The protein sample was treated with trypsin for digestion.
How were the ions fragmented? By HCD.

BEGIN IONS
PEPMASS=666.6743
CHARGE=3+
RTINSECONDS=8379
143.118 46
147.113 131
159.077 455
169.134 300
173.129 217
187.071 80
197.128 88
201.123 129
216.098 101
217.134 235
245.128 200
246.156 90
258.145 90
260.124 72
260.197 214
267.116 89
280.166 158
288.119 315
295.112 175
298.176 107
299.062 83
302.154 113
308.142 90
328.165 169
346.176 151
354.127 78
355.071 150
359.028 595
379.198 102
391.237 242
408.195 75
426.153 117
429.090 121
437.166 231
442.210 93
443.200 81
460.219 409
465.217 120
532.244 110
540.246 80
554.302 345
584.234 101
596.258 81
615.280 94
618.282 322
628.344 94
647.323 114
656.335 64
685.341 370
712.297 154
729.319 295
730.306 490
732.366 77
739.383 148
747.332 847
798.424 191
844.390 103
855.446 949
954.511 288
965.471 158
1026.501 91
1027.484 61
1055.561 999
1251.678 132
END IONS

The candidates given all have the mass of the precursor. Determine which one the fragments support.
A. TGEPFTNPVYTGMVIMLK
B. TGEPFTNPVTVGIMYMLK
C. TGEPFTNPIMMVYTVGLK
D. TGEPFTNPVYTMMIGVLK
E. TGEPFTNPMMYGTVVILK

B fits best. The matched b and y ions number 10 for A, 15 for B, 8 for C, 9 for D and 8 for E.

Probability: 99%
Fragment assignments:
y1	147.113
b2	159.077
internal PV-CO	169.134
internal VT-CO	173.129
internal GE	187.071
internal PV	197.128
internal VT	201.123
internal TN	216.098
internal PF-CO	217.134
internal PF	245.128
internal TVG	258.145
a3	260.124
y2	260.197
internal MY-CO	267.116
internal PVT-H2O	280.166
b3	288.119
internal MY	295.112
internal PVT	298.176
internal GIM	302.154
internal PFT-H2O	328.165
internal PFT	346.176
y3	391.237
internal IMY	408.195
internal MYM	426.153
internal PFTN	460.219
internal GIMY	465.217
b5	532.244
y4	554.302
b6-H2O	615.280
internal PFTNPV	656.335
y5	685.341
b7-H2O	729.319
b7-NH3	730.306
b7	747.332
y6	798.424
b8	844.390
y7	855.446
y8	954.511
y9	1055.561
y11	1251.678